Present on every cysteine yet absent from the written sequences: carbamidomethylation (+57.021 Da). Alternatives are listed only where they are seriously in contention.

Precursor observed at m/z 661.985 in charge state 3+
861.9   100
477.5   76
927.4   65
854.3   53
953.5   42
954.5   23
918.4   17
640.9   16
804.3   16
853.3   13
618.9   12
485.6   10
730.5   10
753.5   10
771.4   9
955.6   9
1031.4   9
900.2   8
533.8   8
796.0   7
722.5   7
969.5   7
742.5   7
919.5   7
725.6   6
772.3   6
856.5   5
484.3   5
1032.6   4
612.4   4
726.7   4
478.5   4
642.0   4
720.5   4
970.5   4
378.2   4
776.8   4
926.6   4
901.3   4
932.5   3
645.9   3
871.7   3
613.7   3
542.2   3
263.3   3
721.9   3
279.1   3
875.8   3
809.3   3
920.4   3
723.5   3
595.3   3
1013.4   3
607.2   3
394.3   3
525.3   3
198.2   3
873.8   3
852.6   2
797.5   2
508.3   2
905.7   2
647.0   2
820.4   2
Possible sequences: {"MM(ox)DFETFLPMLQHISK": "70%", "M(ox)MDFETFLPMLQHISK": "30%"}
Protein's organism: Mus musculus; Precursor neutral mass: 1982.933 Da
Annotated peaks (first sequence): y4 484.3, y5 612.4, y7 856.5, y8 953.5, y8++ 477.5, y9++ 533.8, y12++ 722.5, y13++ 796.0, y14++ 853.3, y15++ 927.4, b2 279.1, b3 394.3, b6 771.4, b7 918.4, b8 1031.4, y5-NH3 595.3, b8-H2O 1013.4, b6 iso1 772.3, y8 iso1 954.5

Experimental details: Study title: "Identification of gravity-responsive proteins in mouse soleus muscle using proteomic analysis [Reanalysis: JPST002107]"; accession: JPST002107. Origin (species): Mus musculus. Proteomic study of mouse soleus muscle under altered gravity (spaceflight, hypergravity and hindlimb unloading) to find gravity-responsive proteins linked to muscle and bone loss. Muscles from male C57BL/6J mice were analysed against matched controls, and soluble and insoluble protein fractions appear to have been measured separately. Proteolysis: trypsin. Instrument used: LTQ Orbitrap Elite. Fragmentation used: CID. Low-resolution MS/MS; allow 0.5 m/z on fragment masses.